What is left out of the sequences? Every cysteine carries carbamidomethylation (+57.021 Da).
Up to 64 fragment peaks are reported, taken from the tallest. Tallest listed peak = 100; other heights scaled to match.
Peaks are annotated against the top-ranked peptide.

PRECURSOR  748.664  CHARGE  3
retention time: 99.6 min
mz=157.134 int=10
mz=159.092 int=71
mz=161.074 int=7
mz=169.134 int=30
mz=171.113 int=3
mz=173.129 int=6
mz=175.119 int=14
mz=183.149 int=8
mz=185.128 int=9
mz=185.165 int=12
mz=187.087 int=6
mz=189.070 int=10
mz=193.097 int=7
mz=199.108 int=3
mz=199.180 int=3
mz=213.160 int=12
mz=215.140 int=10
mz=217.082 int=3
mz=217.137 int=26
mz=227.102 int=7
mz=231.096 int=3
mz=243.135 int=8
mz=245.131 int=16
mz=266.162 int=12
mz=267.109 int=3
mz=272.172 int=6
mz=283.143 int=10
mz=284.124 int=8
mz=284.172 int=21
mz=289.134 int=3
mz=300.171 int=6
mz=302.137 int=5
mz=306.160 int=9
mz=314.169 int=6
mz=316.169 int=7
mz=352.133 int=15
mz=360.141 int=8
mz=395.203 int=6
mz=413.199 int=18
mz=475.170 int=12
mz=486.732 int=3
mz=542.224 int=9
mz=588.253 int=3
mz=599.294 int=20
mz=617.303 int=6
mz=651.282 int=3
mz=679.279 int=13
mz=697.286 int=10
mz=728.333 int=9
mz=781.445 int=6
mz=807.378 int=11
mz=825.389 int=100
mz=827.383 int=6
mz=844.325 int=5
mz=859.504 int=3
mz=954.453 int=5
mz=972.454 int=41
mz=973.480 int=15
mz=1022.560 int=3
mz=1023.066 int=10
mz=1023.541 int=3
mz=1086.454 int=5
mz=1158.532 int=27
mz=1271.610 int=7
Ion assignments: [(284.172, "y2"), (599.294, "y4"), (728.333, "y5"), (825.389, "y6"), (413.199, "y6^2"), (972.454, "y7"), (486.732, "y7^2"), (1158.532, "y8"), (1271.610, "y9"), (189.070, "b2"), (352.133, "b3"), (844.325, "b7"), (1086.454, "b9"), (266.162, "y2-18"), (395.203, "y3-18"), (807.378, "y6-18"), (954.453, "y7-18"), (161.074, "a2"), (199.108, "PE-28 internal"), (215.140, "EL-28 internal"), (217.082, "DT internal"), (227.102, "PE internal"), (231.096, "TE internal"), (243.135, "EL internal"), (245.131, "FP internal"), (267.109, "EH internal"), (300.171, "LW internal"), (360.141, "TEE internal"), (475.170, "DTEE internal"), (542.224, "PEWE internal"), (679.279, "PEWEH internal"), (159.092, "imm(W)")]
Rank 1: MGYFDTEELWFPEWEHK
Confidence in the match: 99%
Modified residues: none | Share of listed intensity explained: 65% | Bond coverage: 10 of 16 | Source protein: Peptidase, S9C (Acylaminoacyl-peptidase) subfamily (MXAN_6601, Q1CY03) | Position in protein: 623-639 | Taxon: Myxococcus xanthus | Residues the ladder does not order: M1-G2, F4-E7, W14-E15, H16-K17

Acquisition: Sample from Myxococcus xanthus DK 1622. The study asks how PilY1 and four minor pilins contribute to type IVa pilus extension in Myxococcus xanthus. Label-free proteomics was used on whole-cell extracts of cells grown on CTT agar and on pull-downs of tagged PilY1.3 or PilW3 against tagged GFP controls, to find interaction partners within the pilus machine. Recorded for this sample: strain: DK1622 derivative. The digesting enzyme was trypsin. Instrument | Q Exactive.